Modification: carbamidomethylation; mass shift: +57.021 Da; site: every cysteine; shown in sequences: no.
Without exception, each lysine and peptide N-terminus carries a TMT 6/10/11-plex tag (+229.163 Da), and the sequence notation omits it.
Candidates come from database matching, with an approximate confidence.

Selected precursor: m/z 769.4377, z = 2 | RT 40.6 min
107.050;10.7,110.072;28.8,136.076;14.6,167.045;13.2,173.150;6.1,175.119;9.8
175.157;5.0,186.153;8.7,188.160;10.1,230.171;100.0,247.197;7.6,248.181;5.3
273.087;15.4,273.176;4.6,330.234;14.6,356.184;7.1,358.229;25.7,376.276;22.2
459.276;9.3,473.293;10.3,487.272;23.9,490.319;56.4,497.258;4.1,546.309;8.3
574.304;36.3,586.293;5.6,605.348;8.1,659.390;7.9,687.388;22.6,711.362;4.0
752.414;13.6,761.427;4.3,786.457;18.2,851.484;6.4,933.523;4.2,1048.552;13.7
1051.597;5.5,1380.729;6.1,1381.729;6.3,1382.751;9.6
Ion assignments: 376.276: y1 +K, 490.319: y2 +N, 605.348: y3 +D, 752.414: y4 +F, 851.484: y5 +V, 1051.597: y7 +SL, 358.229: b1 +Q, 487.272: b2 +E, 574.304: b3 +S, 687.388: b4 +L, 786.457: b5 +V, 933.523: b6 +F, 1048.552: b7 +D, 473.293: y2-NH3, 330.234: a1, 459.276: a2, 546.309: a3, 659.390: a4, 230.171: intact tag
Peptide matches:
1. QESLVFDNK (confidence 99%)
Precursor mass error: +3.6 ppm
Intensity explained: 69%
Bond coverage: 8 of 8
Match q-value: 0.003
Measured neutral mass: 1536.861 Da
Peptide ends: one end was not made by the enzyme
Order not shown by the fragments: none

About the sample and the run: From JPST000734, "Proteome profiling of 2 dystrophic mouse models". The biological source of the sample is Mus musculus. Muscle cryosections lysed in SDS, filter-aided digestion with trypsin, TMT10plex labelling, IPG-IEF pH 3.7-4.9 peptide fractionation; nanoLC C18 with DMSO/formic acid gradient, Q Exactive data-dependent top-5 HCD. Protein digestion was performed with trypsin. Spectra from Q Exactive, fragmentation method HCD.